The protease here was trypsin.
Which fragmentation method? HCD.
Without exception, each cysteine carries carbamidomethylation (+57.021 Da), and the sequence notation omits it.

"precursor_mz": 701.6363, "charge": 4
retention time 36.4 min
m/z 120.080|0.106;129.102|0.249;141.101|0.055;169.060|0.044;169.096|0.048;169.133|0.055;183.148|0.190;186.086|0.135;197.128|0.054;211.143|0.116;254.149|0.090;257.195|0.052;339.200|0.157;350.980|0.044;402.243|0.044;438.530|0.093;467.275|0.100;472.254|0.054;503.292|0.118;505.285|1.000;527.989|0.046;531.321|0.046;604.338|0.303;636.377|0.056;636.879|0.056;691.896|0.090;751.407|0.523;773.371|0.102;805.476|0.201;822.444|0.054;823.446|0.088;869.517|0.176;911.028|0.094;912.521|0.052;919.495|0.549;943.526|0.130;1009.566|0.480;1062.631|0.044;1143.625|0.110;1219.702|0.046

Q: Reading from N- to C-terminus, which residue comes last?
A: R (arginine).

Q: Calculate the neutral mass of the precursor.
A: 2802.516 Da, where the mass equals 4 times (m/z − 1.00728).

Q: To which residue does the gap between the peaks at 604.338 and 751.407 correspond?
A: The difference is 147.069, which corresponds to phenylalanine (F), residue mass 147.068.

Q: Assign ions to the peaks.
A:
402.243  y3
503.292  y4
604.338  y5
751.407  y6
822.444  y7
919.495  y8
823.446  y14 2+
257.195  b2
129.102  b2 2+
531.321  b9 2+
636.377  b11 2+
467.275  b12 3+
805.476  b14 2+
869.517  b15 2+
691.896  b12-NH3 2+
141.101  int. PA-CO
169.096  int. PA
169.133  int. PV-CO
183.148  int. PI-CO
197.128  int. PV
211.143  int. PI
339.200  int. PIQ
472.254  int. PVFQ
120.080  Imm-F
636.879  b11 2+ isotope

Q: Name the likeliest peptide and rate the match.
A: {"KKPVFQPVHPIQPIQM(+15.99)PAFTTVQR": "high, 99%"}

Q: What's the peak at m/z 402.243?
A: The ion y3 accounts for m/z 402.243: the last 3 residues (VQR), charge 1+.